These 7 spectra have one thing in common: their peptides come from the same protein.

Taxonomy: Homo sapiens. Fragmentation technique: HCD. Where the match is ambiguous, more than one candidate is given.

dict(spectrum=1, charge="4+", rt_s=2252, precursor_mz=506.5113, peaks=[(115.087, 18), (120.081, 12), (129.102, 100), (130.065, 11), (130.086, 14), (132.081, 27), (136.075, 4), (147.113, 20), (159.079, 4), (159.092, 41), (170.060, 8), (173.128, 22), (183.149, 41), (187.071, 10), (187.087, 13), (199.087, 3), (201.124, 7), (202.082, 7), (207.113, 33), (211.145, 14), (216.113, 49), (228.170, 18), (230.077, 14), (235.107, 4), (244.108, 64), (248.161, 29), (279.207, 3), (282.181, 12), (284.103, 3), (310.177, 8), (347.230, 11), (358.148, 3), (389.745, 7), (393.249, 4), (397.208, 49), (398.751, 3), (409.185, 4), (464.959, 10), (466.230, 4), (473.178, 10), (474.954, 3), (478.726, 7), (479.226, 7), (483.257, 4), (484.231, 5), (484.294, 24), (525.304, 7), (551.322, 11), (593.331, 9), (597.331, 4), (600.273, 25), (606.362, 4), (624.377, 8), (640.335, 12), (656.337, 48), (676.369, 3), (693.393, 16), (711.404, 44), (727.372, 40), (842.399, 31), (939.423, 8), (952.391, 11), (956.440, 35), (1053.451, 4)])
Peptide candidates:
- VKPIADSLGWNDAGDHVTK 99%
Ion assignments:
mz,ion
129.102,y(1)-H2O
130.086,y(1)-NH3
147.113,y(1)
159.092,Imm-W
173.128,internal SL-CO
187.071,internal AD
201.124,internal SL
202.082,internal ND-CO
211.145,b(2)-NH3
216.113,internal GW-CO
228.170,b(2)
230.077,internal ND
244.108,internal GW
248.161,y(2)
282.181,internal PIA
347.230,y(3)
358.148,internal GWN
397.208,internal PIAD
409.185,internal GDHV
473.178,internal GWND
478.726,y(9)(2+)
479.226,y(9)(2+) M+1
484.294,y(4)
600.273,y(11)(2+)
606.362,b(6)-H2O
624.377,b(6)
656.337,y(6)
693.393,b(7)-H2O
711.404,b(7)
727.372,y(7)
842.399,y(8)
939.423,y(9)-NH3
956.440,y(9)

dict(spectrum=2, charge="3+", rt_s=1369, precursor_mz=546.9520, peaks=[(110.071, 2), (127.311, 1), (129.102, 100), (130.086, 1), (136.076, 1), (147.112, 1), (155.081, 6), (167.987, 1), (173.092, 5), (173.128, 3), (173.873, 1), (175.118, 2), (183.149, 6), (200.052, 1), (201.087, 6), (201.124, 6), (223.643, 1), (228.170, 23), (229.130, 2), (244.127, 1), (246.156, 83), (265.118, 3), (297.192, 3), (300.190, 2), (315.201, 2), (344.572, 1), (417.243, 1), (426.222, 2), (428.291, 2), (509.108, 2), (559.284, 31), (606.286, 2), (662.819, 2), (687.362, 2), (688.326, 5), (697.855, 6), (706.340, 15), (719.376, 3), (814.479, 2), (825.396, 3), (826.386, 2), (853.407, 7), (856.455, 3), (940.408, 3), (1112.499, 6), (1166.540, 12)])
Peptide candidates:
- VKSIVATDHEPTDAR 99%
Ion assignments:
mz,ion
110.071,Imm-H
155.081,internal AT-H2O
173.092,internal AT
173.128,internal SI-CO
175.118,y(1)
201.124,internal SI
228.170,b(2)
229.130,y(2)-NH3
246.156,y(2)
297.192,b(3)-H2O
300.190,internal SIV
315.201,b(3)
428.291,b(4)
559.284,y(5)
606.286,y(11)(2+)
662.819,y(12)(2+)
688.326,y(6)
706.340,y(13)(2+)
814.479,b(8)
825.396,y(7)
940.408,y(8)
1112.499,y(10)

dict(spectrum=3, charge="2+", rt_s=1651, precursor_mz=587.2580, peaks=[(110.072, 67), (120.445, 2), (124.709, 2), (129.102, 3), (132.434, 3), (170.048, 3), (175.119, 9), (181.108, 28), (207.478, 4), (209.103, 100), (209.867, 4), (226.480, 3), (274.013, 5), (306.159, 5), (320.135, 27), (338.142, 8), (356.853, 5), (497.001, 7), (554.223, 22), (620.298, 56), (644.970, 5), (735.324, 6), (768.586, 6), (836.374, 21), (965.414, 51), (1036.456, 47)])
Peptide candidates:
- HAETDWQMR 99%
Ion assignments:
mz,ion
110.072,Imm-H
175.119,y(1)
181.108,a(2)
209.103,b(2)
306.159,y(2)
320.135,b(3)-H2O
338.142,b(3)
554.223,b(5)
620.298,y(4)
735.324,y(5)
836.374,y(6)
965.414,y(7)
1036.456,y(8)

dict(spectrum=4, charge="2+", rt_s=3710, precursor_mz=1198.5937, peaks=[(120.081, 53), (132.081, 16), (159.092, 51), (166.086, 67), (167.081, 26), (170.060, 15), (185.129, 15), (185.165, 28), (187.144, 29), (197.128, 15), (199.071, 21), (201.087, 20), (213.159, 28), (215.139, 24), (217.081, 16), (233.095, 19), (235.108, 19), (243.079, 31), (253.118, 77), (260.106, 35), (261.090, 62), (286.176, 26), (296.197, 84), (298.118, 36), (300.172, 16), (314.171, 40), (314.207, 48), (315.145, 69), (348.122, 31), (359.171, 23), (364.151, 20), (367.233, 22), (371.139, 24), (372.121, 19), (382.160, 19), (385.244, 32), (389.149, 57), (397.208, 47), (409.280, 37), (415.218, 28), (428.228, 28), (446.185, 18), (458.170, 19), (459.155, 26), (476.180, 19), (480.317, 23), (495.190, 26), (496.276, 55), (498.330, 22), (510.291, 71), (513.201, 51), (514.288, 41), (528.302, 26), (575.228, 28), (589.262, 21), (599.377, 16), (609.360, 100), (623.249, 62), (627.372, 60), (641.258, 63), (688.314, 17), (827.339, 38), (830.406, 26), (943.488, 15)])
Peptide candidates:
- IVTIAEPFNTELQLWQMESF 99%
Ion assignments:
mz,ion
120.081,Imm-F
159.092,Imm-W
166.086,y(1)
185.129,internal IA
185.165,a(2)
187.144,internal TI-CO
197.128,internal TI-H2O
199.071,internal ES-H2O
201.087,internal AE
213.159,b(2)
215.139,internal TI
217.081,internal ES
233.095,internal ME-CO
235.108,y(2)-H2O
243.079,internal ME-H2O
253.118,y(2)
260.106,internal QM
261.090,internal ME
286.176,internal TIA
296.197,b(3)-H2O
300.172,internal LW
314.171,internal IAE
314.207,b(3)
315.145,internal WQ
348.122,internal MES
359.171,internal PFN
364.151,y(3)-H2O
371.139,internal QME-H2O
382.160,y(3)
385.244,internal VTIA
389.149,internal QME
409.280,b(4)-H2O
415.218,internal TIAE
428.228,internal QLW
446.185,internal WQM
476.180,internal QMES
480.317,b(5)-H2O
495.190,y(4)-H2O
498.330,b(5)
513.201,y(4)
575.228,internal WQME
589.262,internal PFNTE
599.377,a(6)
609.360,b(6)-H2O
623.249,y(5)-H2O
627.372,b(6)
641.258,y(5)
827.339,y(6)

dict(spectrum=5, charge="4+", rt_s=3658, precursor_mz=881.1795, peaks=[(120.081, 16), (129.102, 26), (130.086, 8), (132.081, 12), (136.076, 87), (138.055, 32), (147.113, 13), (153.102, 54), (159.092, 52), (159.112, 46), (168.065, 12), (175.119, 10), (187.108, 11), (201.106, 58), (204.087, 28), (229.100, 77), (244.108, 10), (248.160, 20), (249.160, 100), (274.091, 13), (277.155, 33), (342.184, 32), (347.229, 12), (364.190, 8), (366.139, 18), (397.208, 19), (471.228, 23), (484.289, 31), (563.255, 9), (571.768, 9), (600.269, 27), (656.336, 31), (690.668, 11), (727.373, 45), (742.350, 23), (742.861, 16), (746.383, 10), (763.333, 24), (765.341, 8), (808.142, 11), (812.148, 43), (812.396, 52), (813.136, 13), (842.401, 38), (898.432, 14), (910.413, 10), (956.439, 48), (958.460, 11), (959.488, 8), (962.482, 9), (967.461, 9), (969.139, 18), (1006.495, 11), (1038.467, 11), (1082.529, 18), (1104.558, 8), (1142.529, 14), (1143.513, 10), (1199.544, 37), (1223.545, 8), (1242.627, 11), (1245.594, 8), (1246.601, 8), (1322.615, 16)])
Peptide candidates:
- LYPMIEEYFQGQVKPIADSLGWNDAGDHVTK 99%
Ion assignments:
mz,ion
120.081,Imm-F
129.102,y(1)-H2O
130.086,y(1)-NH3
136.076,Imm-Y
147.113,y(1)
159.092,Imm-W
201.106,internal PM-CO
229.100,internal PM
244.108,internal GW
248.160,y(2)
249.160,a(2)
277.155,b(2)
342.184,internal PMI
347.229,y(3)
364.190,y(7)(2+)
397.208,internal PIAD
471.228,internal PMIE
484.289,y(4)
563.255,y(10)-NH3(2+)
571.768,y(10)(2+)
600.269,y(11)(2+)
656.336,y(6)
727.373,y(7)
763.333,internal PMIEEY
812.148,y(29)(4+)
812.396,y(29)(4+) M+1
842.401,y(8)
898.432,y(17)(2+)
956.439,y(9)
962.482,y(18)(2+)
1006.495,y(27)(3+)
1082.529,y(29)(3+)
1104.558,y(21)(2+)
1142.529,y(10)
1199.544,y(11)

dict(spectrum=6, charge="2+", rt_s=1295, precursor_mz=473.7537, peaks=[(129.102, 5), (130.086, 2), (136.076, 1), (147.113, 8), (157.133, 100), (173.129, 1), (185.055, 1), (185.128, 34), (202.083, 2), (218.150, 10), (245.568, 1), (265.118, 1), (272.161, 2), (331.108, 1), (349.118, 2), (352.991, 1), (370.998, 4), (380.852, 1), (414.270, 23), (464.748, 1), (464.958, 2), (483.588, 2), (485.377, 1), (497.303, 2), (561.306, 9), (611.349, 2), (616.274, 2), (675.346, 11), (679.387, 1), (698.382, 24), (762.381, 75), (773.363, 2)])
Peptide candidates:
- ALSNM(ox)PVAK 99%
Ion assignments:
mz,ion
129.102,y(1)-H2O
130.086,y(1)-NH3
147.113,y(1)
157.133,a(2)
185.128,b(2)
202.083,internal SN
218.150,y(2)
272.161,b(3)
331.108,internal SNM(ox)-H2O
349.118,internal SNM(ox)
414.270,y(4)
464.748,prec-H2O(2+)
561.306,y(5)
611.349,y(6)-CH4SO
675.346,y(6)
698.382,y(7)-CH4SO
762.381,y(7)

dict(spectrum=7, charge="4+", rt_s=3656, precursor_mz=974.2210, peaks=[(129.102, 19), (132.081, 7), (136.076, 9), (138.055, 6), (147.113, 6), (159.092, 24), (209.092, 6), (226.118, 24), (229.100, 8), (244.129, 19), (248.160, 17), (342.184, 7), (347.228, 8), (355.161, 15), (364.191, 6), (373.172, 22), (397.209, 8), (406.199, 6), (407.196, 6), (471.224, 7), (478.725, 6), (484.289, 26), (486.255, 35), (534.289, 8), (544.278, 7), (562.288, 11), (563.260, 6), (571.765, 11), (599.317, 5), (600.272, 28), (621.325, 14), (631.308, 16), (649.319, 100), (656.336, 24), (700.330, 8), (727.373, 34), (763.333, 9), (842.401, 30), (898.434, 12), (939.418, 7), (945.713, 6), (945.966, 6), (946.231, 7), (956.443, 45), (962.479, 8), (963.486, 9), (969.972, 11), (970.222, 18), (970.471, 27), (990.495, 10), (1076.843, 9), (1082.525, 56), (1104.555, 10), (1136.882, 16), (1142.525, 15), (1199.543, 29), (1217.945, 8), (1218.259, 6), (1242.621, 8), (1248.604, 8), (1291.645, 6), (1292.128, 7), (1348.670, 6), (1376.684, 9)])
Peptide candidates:
- DKELYPMIEEYFQGQVKPIADSLGWNDAGDHVTK 99%
Ion assignments:
mz,ion
129.102,y(1)-H2O
136.076,Imm-Y
147.113,y(1)
159.092,Imm-W
226.118,b(2)-H2O
229.100,internal PM
244.129,b(2)
248.160,y(2)
342.184,internal PMI
347.228,y(3)
355.161,b(3)-H2O
364.191,y(7)(2+)
373.172,b(3)
397.209,internal PIAD
406.199,internal ELY
471.224,internal PMIE
478.725,y(9)(2+)
484.289,y(4)
486.255,b(4)
534.289,internal KELY
571.765,y(10)(2+)
599.317,y(5)
600.272,y(11)(2+)
621.325,a(5)
631.308,b(5)-H2O
649.319,b(5)
656.336,y(6)
700.330,y(13)(2+)
727.373,y(7)
763.333,internal PMIEEY
842.401,y(8)
898.434,y(17)(2+)
939.418,y(9)-NH3
956.443,y(9)
962.479,y(18)(2+)
969.972,prec-NH3(4+)
970.222,prec-NH3(4+) M+1
970.471,prec-NH3(4+) M+2
990.495,b(8)
1082.525,y(29)(3+)
1104.555,y(21)(2+)
1136.882,y(30)(3+)
1142.525,y(10)
1199.543,y(11)
1376.684,b(24)(2+)

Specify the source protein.
Glutamyl aminopeptidase (ENPEP, Q07075).

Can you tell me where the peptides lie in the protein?
VKSIVATDHEPTDAR (214-228), ALSNMPVAK (255-263), HAETDWQMR (429-437), DKELYPMIEEYFQGQVKPIADSLGWNDAGDHVTK (709-742), LYPMIEEYFQGQVKPIADSLGWNDAGDHVTK (712-742), VKPIADSLGWNDAGDHVTK (724-742), IVTIAEPFNTELQLWQMESF (892-911).

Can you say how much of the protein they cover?
The peptides cover 87 of the 957 residues, i.e. 9%.